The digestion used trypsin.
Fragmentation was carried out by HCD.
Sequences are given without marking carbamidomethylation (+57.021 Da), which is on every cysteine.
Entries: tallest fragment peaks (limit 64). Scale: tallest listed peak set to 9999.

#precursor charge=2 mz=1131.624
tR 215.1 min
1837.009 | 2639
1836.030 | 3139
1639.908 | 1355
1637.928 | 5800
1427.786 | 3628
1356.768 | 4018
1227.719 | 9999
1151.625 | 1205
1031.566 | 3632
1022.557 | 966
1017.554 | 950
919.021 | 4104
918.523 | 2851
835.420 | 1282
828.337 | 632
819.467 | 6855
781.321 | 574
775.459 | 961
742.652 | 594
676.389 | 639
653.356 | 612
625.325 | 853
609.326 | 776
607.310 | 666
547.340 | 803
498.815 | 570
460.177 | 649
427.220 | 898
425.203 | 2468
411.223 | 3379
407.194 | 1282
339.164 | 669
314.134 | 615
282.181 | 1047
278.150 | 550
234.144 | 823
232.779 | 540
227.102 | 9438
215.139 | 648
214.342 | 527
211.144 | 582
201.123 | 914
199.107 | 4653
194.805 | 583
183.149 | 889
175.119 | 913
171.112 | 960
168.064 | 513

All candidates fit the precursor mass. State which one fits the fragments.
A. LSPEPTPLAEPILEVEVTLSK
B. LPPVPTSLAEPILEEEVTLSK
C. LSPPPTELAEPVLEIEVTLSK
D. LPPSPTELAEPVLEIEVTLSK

A. b and y ions matched to peaks: 15 for A, 4 for B, 9 for C and 8 for D.

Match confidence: 99%
Ions assigned:
y2	234.144
y5	547.340
y6	676.389
y7	775.459
y11	1227.719
y12	1356.768
y13	1427.786
y15	1637.928
y15 2+	819.467
y17	1836.030
y17 2+	918.523
y19 2+	1031.566
b2	201.123
b4	427.220
b6	625.325
y19-H2O 2+	1022.557
b6-H2O	607.310
int(PT-CO)	171.112
int(PL-CO)	183.149
int(PT)	199.107
int(PL)	211.144
int(TL)	215.139
int(PE)	227.102
int(PLA)	282.181
int(SPE)	314.134
int(PLAE)	411.223
int(PEPT)	425.203
int(PTPLAE)	609.326
y17 2+ isotope	919.021